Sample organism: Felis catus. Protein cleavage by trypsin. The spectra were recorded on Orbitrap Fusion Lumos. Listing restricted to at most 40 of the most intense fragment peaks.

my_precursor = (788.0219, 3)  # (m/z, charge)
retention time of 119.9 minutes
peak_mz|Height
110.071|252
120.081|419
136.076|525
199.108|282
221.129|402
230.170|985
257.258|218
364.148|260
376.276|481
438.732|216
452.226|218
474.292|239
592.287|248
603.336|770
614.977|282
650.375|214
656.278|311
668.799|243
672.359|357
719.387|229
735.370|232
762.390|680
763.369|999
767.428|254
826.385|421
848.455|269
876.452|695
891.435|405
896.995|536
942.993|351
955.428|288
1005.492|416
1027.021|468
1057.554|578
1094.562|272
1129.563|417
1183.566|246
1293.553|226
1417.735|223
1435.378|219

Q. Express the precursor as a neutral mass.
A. Subtract 1.00728 from the m/z and multiply the result by 3: 2361.044 Da.

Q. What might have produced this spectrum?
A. [+229.1629]-LMEC[+57.0215]LEGNC[+57.0215]AEGLGM[+15.9949]NYR
Confidence in the match: almost certain, 99%
Runners-up: -

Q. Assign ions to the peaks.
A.
136.076  imm Y
230.170  cleaved tag
452.226  y3
474.292  b2
592.287  y5-CH4SO
603.336  b3
656.278  y5
735.370  a4
762.390  y7-CH4SO
763.369  b4
826.385  y7
848.455  a5
876.452  b5
891.435  y8-CH4SO
955.428  y8
1005.492  b6
1293.553  y12-CH4SO

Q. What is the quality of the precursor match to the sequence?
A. A theoretical m/z of 788.0214 puts the error at +0.6 ppm.